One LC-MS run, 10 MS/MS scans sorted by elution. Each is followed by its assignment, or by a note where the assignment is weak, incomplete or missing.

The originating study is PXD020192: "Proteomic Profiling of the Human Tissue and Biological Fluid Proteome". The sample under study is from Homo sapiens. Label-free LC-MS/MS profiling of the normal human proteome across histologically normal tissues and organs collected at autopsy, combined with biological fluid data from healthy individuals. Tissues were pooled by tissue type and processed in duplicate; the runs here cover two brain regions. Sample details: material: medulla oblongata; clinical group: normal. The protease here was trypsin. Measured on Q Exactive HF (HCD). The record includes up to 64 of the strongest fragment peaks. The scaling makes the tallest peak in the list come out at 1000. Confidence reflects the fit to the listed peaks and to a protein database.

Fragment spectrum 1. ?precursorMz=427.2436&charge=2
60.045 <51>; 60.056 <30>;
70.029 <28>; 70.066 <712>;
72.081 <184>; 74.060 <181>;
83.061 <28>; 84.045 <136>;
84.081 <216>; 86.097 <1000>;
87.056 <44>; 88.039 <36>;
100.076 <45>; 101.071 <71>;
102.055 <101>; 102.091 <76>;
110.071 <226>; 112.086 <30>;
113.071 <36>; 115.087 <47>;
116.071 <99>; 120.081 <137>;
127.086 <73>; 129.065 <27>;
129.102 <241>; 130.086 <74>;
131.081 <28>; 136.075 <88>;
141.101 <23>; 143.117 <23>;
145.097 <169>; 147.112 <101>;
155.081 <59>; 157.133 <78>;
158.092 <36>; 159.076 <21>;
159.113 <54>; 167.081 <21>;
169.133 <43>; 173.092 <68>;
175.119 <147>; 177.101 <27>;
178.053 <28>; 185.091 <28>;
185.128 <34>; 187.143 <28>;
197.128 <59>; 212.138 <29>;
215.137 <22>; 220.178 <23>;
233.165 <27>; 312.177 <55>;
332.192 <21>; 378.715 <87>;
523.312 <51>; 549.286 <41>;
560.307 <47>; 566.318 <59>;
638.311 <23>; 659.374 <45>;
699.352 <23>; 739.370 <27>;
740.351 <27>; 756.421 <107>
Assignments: 147.112 is y1; 332.192 is y3; 560.307 is y5; 659.374 is y6; 756.421 is y7; 378.715 is y7++; 129.102 is y1-H2O; 130.086 is y1-NH3; 177.101 is b2-H2O; 70.066 is Imm-P; 72.081 is Imm-V; 84.045 is Imm-E-H2O; 84.081 is Imm-K-NH3; 87.056 is Imm-N; 102.055 is Imm-E
ID: PPVVENAK
Estimated probability: 0.80
Neutral mass: 852.473 Da

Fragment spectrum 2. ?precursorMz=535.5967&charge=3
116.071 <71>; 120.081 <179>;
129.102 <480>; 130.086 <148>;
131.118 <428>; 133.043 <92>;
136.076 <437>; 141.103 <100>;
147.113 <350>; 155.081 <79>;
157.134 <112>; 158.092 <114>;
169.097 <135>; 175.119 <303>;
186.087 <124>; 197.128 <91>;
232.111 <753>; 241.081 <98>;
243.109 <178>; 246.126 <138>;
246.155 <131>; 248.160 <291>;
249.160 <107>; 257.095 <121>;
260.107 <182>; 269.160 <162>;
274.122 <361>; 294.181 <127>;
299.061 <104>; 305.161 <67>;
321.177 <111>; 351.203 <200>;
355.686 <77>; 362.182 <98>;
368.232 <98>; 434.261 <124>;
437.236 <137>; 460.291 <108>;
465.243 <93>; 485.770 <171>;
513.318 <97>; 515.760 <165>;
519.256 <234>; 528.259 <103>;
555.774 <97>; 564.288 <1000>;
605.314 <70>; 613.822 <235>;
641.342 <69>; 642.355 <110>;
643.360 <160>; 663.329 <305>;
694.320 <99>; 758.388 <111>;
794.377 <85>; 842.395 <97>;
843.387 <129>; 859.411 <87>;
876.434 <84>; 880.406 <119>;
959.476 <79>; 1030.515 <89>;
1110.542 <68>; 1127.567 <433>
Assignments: 147.113 is y1; 248.160 is y2; 434.261 is y4; 663.329 is y6; 876.434 is y8; 274.122 is b2; 843.387 is b7; 129.102 is y1-H2O; 130.086 is y1-NH3; 116.071 is y2-NH3++; 859.411 is y8-NH3; 246.126 is a2; 133.043 is Imm-C(cam)
ID: LC[+57.0215]VPAM[+57.0215]NVNDSVTK
Estimated probability: 0.25
Neutral mass: 1603.768 Da

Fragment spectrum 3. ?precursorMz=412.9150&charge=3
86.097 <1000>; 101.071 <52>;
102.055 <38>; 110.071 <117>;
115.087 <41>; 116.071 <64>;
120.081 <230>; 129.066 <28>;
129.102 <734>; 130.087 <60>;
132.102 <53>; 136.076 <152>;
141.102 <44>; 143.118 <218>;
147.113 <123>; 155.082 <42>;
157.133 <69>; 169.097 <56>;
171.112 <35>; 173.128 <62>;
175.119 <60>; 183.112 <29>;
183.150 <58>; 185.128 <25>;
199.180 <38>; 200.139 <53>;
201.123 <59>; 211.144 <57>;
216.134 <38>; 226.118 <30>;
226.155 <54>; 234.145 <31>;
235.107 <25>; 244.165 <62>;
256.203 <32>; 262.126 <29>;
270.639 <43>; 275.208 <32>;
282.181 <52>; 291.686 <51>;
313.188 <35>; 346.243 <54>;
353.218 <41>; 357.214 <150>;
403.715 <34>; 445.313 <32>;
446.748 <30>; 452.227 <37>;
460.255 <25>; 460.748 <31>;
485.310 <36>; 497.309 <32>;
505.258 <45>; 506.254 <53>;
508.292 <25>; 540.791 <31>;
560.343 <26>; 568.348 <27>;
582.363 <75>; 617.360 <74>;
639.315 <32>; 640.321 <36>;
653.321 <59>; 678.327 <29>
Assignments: 132.102 is y1; 357.214 is y4; 485.310 is y5; 582.363 is y6; 291.686 is y6++; 216.134 is b2; 313.188 is b3; 497.309 is b5; 568.348 is b6; 171.112 is y2-H2O; 226.118 is int. PAG; 282.181 is int. PLA; 353.218 is int. PLAA; 86.097 is Imm-L/I
ID: SKPLAASPKPAGL
Estimated probability: 0.95
Explained intensity: 32%
Cleavages seen: 8 of 12
Neutral mass: 1235.723 Da

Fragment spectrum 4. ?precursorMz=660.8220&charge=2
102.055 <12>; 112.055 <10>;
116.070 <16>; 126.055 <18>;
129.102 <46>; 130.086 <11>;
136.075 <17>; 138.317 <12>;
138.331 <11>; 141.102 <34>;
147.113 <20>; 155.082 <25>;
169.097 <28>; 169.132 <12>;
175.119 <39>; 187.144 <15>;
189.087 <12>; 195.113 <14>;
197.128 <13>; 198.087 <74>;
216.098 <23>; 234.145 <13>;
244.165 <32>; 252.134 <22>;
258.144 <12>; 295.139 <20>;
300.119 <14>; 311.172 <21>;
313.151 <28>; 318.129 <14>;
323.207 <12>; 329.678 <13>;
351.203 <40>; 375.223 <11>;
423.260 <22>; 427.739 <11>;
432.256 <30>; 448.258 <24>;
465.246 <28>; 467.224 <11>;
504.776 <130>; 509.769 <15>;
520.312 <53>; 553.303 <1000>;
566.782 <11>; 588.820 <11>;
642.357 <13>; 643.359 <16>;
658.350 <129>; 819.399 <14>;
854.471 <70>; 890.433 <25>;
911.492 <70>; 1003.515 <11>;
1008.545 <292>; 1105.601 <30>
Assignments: 147.113 is y1; 234.145 is y2; 819.399 is y7; 890.433 is y8; 1003.515 is y9; 566.782 is y10++; 189.087 is b2; 318.129 is b3; 129.102 is y1-H2O; 130.086 is y1-NH3; 300.119 is b3-H2O; 102.055 is Imm-E
ID: TSELANARDESK
Estimated probability: 0.90
Explained intensity: 7%
Cleavages seen: 6 of 11
Neutral mass: 1319.629 Da

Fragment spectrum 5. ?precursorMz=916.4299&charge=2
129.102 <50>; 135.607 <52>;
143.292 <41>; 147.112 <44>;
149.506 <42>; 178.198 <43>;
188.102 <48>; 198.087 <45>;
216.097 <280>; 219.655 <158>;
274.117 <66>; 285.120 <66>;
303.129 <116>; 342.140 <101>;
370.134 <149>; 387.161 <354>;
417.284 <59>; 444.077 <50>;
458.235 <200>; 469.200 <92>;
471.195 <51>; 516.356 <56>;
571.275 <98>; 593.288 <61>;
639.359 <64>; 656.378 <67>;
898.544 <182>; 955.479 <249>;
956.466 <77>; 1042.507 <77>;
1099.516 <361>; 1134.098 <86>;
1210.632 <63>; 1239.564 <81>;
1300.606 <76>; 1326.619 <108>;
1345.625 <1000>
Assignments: 147.112 is y1; 571.275 is y5; 955.479 is y9; 1042.507 is y10; 1099.516 is y11; 216.097 is b2; 303.129 is b3; 129.102 is y1-H2O; 198.087 is b2-H2O; 285.120 is b3-H2O; 471.195 is b4-H2O; 188.102 is a2
ID: SQSWSRGSPSTVSSSYK isolated at M+1
Estimated probability: 0.90
Explained intensity: 31%
Cleavages seen: 7 of 16
Neutral mass: 1830.845 Da (M+1 peak)

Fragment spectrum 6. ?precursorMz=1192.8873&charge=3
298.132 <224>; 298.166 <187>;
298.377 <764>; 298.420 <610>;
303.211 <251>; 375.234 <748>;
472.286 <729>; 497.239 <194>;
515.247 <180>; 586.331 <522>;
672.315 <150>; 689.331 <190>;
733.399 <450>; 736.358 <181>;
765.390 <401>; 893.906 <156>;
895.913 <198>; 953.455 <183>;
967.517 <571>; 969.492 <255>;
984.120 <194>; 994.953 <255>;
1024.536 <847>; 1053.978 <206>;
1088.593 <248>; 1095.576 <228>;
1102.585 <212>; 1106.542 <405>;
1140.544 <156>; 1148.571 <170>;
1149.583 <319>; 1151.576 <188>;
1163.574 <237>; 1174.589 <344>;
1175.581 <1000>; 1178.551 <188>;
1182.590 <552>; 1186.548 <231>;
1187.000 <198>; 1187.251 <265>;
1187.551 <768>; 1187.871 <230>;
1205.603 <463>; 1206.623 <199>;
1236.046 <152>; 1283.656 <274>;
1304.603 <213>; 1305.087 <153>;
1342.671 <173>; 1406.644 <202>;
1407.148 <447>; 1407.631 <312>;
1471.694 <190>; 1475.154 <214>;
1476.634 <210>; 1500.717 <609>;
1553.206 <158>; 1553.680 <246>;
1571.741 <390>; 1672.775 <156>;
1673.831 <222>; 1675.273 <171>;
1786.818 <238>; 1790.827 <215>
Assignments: 375.234 is y3; 472.286 is y4; 586.331 is y5; 733.399 is y6; 967.517 is y8; 1024.536 is y9; 1095.576 is y10; 1182.590 is y11; 1283.656 is y12; 1500.717 is y14; 1571.741 is y15; 1672.775 is y16; 1786.818 is y17; 893.906 is y17++; 1186.548 is y22++; 1236.046 is y23++; 1304.603 is y24++; 1406.644 is y26++; 1475.154 is y27++; 1675.273 is y31++; 515.247 is b5; 765.390 is b7; 969.492 is b9; 1106.542 is b10; 1205.603 is b11; 1342.671 is b12; 1471.694 is b13; 736.358 is b13++; 1790.827 is b16; 895.913 is b16++; 1553.206 is b29++; 497.239 is b5-H2O; 994.953 is b18-NH3++; 1407.148 is y26++ iso1
ID: [+57.0215]-GLTEGLHGFHVHEFGDNTAGC[+57.0215]TSAGPHFNPLSR
Estimated probability: 0.50
Neutral mass: 3575.640 Da

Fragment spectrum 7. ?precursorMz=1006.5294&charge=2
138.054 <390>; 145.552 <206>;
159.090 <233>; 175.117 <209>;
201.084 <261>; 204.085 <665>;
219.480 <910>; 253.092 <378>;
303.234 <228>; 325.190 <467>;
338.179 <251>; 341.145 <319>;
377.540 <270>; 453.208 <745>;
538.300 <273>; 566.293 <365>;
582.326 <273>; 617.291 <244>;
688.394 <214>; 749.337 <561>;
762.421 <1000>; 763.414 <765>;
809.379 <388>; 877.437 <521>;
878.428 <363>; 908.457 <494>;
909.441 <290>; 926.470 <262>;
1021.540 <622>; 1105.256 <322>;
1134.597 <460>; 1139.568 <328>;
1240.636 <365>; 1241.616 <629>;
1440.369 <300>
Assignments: 749.337 is y6; 877.437 is y7; 338.179 is b3; 453.208 is b4; 566.293 is b5; 809.379 is b7; 908.457 is b8; 1021.540 is b9; 1134.597 is b10; 538.300 is a5; 341.145 is int. PEN; 617.291 is int. PENLY
ID: SIHDIENVLLKPENLYN isolated at M+1
Estimated probability: 0.99
Explained intensity: 36%
Cleavages seen: 8 of 16
Neutral mass: 2011.044 Da (M+1 peak)

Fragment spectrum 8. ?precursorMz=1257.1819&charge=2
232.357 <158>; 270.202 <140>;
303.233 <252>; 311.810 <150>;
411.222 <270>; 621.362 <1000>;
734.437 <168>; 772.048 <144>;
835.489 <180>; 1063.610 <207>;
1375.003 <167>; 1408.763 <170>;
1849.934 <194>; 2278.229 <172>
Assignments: 411.222 is y3; 621.362 is y5; 734.437 is y6; 835.489 is y7; 1063.610 is b10
ID: STRGLVHQAIC[+57.0215]N[+0.9840]LNITLPIYTK
Estimated probability: 0.35
Competing matches: STRGLVHQAIC[+57.0215]NLN[+0.9840]ITLPIYTK (confidence 0.15); STRGLVHQAIC[+57.0215]NLNITLPIYTK isolated at M+1 (confidence 0.10)
The 1 Da shift has two readings: isotope or deamidation.
Neutral mass: 2512.349 Da

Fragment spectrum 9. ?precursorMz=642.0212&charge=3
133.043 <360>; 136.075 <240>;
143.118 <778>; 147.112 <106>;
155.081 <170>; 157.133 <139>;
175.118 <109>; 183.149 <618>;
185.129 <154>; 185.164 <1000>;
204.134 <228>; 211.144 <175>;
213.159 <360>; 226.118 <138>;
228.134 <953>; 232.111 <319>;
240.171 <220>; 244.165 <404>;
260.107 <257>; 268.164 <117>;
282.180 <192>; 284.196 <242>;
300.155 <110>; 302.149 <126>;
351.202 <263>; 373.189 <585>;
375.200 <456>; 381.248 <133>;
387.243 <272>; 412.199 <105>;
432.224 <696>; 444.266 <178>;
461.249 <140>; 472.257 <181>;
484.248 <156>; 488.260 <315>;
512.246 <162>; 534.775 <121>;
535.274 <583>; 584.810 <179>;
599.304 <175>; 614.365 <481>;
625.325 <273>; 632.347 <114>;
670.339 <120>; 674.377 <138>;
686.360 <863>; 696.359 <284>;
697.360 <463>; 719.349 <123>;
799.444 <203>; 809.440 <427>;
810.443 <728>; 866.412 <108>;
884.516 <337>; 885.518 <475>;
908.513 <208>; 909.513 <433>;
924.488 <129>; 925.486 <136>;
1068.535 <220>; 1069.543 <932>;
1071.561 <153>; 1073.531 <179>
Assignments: 147.112 is y1; 461.249 is y3; 686.360 is y5; 799.444 is y6; 185.129 is b2; 300.155 is b3; 599.304 is b6; 670.339 is b7; 157.133 is a2
ID: IADLGEALATAVIPQWQK
Estimated probability: 0.90
Explained intensity: 10%
Cleavages seen: 8 of 17
Neutral mass: 1923.042 Da

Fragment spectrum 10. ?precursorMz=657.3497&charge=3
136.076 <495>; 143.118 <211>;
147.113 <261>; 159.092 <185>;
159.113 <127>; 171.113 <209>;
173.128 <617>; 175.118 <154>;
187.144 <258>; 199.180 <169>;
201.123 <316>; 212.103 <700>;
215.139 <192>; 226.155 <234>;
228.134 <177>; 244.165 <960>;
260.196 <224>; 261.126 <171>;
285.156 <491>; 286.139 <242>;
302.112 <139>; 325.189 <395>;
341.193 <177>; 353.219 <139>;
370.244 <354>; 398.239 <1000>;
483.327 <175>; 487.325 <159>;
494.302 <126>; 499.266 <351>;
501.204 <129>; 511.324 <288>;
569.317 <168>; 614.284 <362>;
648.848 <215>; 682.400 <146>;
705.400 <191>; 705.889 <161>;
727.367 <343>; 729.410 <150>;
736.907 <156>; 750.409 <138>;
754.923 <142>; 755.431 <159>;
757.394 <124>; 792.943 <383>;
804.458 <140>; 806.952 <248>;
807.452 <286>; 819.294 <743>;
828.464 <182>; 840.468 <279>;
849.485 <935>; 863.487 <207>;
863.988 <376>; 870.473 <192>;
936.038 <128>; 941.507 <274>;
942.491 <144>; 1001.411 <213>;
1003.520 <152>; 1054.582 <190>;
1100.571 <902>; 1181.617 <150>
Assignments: 147.113 is y1; 341.193 is y2; 499.266 is y4; 614.284 is y5; 727.367 is y6; 840.468 is y7; 1003.520 is y8; 1100.571 is y9; 171.113 is b2; 757.394 is b7; 870.473 is b8; 143.118 is a2; 286.139 is int. GLD; 325.189 is int. PNL; 136.076 is Imm-Y
ID: LGLDFPNLPYLIDGTH[+57.0215]K
Estimated probability: 0.90
Explained intensity: 26%
Cleavages seen: 10 of 16
Neutral mass: 1969.027 Da